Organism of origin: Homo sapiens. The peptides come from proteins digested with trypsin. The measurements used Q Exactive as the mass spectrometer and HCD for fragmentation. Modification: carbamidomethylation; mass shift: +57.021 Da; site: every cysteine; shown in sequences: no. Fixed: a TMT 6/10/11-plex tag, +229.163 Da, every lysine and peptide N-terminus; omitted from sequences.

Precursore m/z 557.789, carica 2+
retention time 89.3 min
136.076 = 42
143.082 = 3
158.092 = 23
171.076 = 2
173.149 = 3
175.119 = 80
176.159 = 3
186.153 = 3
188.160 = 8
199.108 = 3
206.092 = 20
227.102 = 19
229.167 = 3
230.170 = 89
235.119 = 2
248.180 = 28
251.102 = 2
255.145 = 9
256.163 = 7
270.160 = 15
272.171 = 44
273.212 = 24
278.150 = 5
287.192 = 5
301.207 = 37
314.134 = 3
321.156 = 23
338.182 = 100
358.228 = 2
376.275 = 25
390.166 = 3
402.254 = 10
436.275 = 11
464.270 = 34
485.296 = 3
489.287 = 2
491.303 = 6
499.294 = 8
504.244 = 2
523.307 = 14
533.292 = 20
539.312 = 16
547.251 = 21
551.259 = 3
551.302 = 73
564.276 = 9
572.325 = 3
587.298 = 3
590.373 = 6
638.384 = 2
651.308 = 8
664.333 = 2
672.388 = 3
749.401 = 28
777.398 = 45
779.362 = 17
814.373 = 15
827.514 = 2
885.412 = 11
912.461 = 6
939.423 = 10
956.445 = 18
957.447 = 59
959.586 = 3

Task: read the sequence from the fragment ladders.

The precursor's neutral mass is 1113.563 Da, given m/z 557.789 and charge 2+.

y ladder from the C-terminus, baseline water + proton = 19.018:
y1 175.119: +156.101 = R
y2 338.182: +163.063 = Y
y4 564.276: +226.094 = a gap, perhaps E + P
y5 651.308: +87.032 = S
y6 814.373: +163.065 = Y
Remaining mass between the last y ion and MH+: 300.20 = A with the terminal +229.16

From the N-terminus, the b series, with one proton (1.007) as its origin:
b1 301.207: +300.200 = A with the terminal +229.16
b2 464.270: +163.063 = Y
b3 551.302: +87.032 = S
b5 777.398: +226.096 = a gap, perhaps E + P
From the last b ion up to MH+ less water: 319.16 = a gap, perhaps R + Y

Combined: AYS<226.096>YR. These steps give only the mass of each gap.

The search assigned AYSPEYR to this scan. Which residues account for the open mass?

Gap 226.096 -> PE (226.095)
Total: 1113.566 Da calculated, 1113.563 Da from the precursor.

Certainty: very strong
Explained peaks:
ion	m/z
y1	175.119
y2	338.182
y4	564.276
y5	651.308
y6	814.373
b1	301.207
b2	464.270
b3	551.302
b5	777.398
y1-NH3	158.092
y2-NH3	321.156
y4-NH3	547.251
b3-H2O	533.292
a1	273.212
a2	436.275
a3	523.307
a5	749.401
int PE-CO	199.108
int PE	227.102
int YS	251.102
int SPE	314.134
int PEY	390.166
Y immonium	136.076
whole tag	230.170